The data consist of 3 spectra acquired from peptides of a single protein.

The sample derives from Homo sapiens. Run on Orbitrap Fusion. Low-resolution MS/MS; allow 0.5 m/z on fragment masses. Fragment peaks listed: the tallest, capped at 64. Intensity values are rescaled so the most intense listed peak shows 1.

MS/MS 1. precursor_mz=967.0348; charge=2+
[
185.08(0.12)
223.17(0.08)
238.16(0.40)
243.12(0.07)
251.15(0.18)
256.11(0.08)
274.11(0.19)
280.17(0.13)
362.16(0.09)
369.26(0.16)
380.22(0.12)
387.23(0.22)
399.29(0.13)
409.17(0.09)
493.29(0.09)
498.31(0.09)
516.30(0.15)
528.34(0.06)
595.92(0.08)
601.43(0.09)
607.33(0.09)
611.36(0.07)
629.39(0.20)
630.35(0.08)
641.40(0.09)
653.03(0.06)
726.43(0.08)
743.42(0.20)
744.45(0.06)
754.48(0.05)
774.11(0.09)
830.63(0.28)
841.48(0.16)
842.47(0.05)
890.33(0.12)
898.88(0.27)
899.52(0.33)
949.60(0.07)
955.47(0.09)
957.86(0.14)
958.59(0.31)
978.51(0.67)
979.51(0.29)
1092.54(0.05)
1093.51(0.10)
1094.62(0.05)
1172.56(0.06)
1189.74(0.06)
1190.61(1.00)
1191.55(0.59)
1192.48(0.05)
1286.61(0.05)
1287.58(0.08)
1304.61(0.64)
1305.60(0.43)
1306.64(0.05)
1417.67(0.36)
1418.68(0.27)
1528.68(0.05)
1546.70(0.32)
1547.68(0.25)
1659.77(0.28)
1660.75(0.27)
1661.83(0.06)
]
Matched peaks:
* 185.08 = y1
* 399.29 = y3
* 528.34 = y4
* 641.40 = y5
* 754.48 = y6
* 841.48 = y7
* 978.51 = y8
* 1093.51 = y9
* 1190.61 = y10
* 595.92 = y10 2+
* 1304.61 = y11
* 653.03 = y11 2+
* 1417.67 = y12
* 1546.70 = y13
* 774.11 = y13 2+
* 1659.77 = y14
* 830.63 = y14 2+
* 898.88 = y15 2+
* 274.11 = b2
* 387.23 = b3
* 516.30 = b4
* 629.39 = b5
* 743.42 = b6
* 955.47 = b8
* 1092.54 = b9
* 280.17 = y2-H2O
* 1172.56 = y10-H2O
* 1286.61 = y11-H2O
* 1287.58 = y11-NH3
* 1528.68 = y13-H2O
* 256.11 = b2-H2O
* 369.26 = b3-H2O
* 498.31 = b4-H2O
* 611.36 = b5-H2O
* 726.43 = b6-NH3
* 601.43 = a5
* 957.86 = precursor-H2O 2+
* 630.35 = b5 13C
* 744.45 = b6 13C
* 842.47 = y7 13C
* 979.51 = y8 13C
* 1094.62 = y9 13C
* 1191.55 = y10 13C
* 1305.60 = y11 13C
* 1418.68 = y12 13C
* 1547.68 = y13 13C
* 1660.75 = y14 13C
Peptide candidates:
- K[Label:13C(6)15N(2)]HLEINPDHSIIETLR[Label:13C(6)15N(4)] (0.99)

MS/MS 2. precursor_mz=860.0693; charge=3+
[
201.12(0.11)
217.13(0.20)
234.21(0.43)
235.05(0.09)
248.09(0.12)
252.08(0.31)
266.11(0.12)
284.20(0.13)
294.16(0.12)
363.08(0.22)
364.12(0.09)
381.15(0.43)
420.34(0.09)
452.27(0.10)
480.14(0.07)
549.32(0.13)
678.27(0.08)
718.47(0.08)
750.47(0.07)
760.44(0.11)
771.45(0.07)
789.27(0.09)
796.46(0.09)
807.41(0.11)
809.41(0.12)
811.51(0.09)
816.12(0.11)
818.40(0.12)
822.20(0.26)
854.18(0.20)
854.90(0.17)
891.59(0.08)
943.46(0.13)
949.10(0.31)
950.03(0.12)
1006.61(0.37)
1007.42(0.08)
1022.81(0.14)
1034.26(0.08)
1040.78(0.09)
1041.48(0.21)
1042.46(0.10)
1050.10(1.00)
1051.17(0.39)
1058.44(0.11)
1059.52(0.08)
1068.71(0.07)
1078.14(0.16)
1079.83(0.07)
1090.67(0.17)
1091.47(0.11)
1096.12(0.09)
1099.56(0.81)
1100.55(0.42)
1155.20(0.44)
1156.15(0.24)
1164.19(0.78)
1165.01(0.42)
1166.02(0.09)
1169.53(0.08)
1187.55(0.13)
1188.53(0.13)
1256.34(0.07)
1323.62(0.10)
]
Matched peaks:
* 284.20 = y2
* 420.34 = y3
* 549.32 = y4
* 678.27 = y5
* 807.41 = y6
* 943.46 = y7
* 1058.44 = y8
* 1187.55 = y9
* 1323.62 = y10
* 891.59 = y14 2+
* 949.10 = y15 2+
* 1006.61 = y16 2+
* 1050.10 = y17 2+
* 1099.56 = y18 2+
* 1164.19 = y19 2+
* 252.08 = b2
* 381.15 = b3
* 480.14 = b4
* 1079.83 = b18 2+
* 266.11 = y2-H2O
* 789.27 = y6-H2O
* 1169.53 = y9-H2O
* 1090.67 = y18-H2O 2+
* 1155.20 = y19-H2O 2+
* 234.21 = b2-H2O
* 363.08 = b3-H2O
* 809.41 = b14-H2O 2+
* 452.27 = a4
* 854.18 = precursor-H2O 3+
* 1059.52 = y8 13C
Peptide candidates:
- DK[Label:13C(6)15N(2)]EVSDDEAEEK[Label:13C(6)15N(2)]EDK[Label:13C(6)15N(2)]EEEK[Label:13C(6)15N(2)]EK[Label:13C(6)15N(2)] (0.99)

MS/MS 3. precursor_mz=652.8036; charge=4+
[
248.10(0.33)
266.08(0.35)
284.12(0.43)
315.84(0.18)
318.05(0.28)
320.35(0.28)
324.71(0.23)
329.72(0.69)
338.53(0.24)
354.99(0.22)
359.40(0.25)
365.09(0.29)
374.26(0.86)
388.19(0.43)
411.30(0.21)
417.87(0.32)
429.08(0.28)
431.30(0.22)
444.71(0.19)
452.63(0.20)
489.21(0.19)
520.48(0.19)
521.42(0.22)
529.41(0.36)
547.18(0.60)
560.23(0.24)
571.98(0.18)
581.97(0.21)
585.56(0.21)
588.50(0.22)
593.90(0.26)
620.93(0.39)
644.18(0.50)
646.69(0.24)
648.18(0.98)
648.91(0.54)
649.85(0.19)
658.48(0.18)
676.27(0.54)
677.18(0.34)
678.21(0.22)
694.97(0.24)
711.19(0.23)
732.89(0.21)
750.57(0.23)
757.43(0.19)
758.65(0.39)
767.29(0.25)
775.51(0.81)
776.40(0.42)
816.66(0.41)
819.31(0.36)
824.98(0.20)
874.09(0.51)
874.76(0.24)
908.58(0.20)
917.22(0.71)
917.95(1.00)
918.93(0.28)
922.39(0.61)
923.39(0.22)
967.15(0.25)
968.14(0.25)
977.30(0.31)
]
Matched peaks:
* 284.12 = y2
* 922.39 = y7
* 758.65 = y12 2+
* 816.66 = y13 2+
* 874.09 = y14 2+
* 917.22 = y15 2+
* 967.15 = y16 2+
* 676.27 = b5
* 338.53 = b5 2+
* 388.19 = b6 2+
* 977.30 = b8
* 489.21 = b8 2+
* 646.69 = b11 2+
* 711.19 = b12 2+
* 547.18 = b4 or b9 2+
* 908.58 = b15 2+ or y15-H2O 2+
* 923.39 = y7 13C
Peptide candidates:
- ER[Label:13C(6)15N(4)]DK[Label:13C(6)15N(2)]EVSDDEAEEK[Label:13C(6)15N(2)]EDK[Label:13C(6)15N(2)]EEEK[Label:13C(6)15N(2)] (0.99)

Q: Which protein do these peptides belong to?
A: Heat shock protein HSP 90-alpha (HSP90AA1, P07900).

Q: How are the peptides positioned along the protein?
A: ERDKEVSDDEAEEKEDKEEEK (225-245), DKEVSDDEAEEKEDKEEEKEK (227-247), KHLEINPDHSIIETLR (632-647).

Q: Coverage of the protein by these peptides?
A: Of 732 residues, they cover 39 (5%).